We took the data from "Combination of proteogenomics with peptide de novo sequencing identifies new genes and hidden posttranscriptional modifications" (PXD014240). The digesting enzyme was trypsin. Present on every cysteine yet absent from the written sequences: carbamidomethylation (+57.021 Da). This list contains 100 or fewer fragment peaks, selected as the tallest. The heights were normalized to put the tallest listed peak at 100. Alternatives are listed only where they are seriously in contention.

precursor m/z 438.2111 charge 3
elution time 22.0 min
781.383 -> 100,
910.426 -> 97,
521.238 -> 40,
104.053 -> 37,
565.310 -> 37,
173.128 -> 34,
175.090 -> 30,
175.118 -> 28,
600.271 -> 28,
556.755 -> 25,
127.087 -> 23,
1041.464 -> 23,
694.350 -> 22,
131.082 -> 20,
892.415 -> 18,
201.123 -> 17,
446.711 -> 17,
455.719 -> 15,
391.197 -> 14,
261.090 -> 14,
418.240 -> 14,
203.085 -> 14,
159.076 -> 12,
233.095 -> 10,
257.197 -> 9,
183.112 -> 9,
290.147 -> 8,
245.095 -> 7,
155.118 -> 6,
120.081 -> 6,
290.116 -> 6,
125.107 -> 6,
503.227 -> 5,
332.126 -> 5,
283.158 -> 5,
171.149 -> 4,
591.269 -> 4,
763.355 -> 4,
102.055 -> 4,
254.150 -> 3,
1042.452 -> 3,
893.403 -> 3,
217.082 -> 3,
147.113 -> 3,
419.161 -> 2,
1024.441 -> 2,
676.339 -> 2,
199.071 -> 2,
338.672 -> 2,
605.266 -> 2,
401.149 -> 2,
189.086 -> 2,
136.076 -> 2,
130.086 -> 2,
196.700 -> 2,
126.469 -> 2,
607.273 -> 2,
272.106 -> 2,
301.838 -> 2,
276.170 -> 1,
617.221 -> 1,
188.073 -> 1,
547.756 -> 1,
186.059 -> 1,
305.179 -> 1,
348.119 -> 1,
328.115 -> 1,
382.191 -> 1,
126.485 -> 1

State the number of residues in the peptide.
A total of 11 residues.

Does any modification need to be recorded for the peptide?
No, there is none to report.

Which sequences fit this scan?
- LSAMESEFKDR 0.99

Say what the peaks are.
ion	m/z
imm. E	102.055
imm. M	104.053
imm. F	120.081
SA-28 internal	131.082
SA internal	159.076
a2	173.128
AM-28 internal	175.090
y1	175.118
b2-18	183.112
ES-28 internal	189.086
ES-18 internal	199.071
b2	201.123
AM internal	203.085
ES internal	217.082
ME-28 internal	233.095
b3-18	254.150
ME internal	261.090
SAM-18 internal	272.106
FK internal	276.170
y4^2	283.158
SAM internal	290.116
y2	290.147
AME internal	332.126
y5-18^2	338.672
y6-18^2	382.191
y6^2	391.197
y3	418.240
SAME internal	419.161
y7-18^2	446.711
y7^2	455.719
y8^2	521.238
y9-18^2	547.756
y9^2	556.755
y4	565.310
y10-18^2	591.269
y10^2	600.271
y5-18	676.339
y5	694.350
y6	781.383
y7-18	892.415
y7-17	893.403
y7	910.426
y8-17	1024.441
y8	1041.464

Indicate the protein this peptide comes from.
Amidophosphoribosyltransferase (SMACR_04380, A0A8S8ZJQ4), residues 361 to 371.

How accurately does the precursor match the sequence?
The calculated m/z comes out at 438.2116, for an error of -1.1 ppm.

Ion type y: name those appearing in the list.
y1, y2, y3, y4, y5, y6, y7, y8, y9 and y10.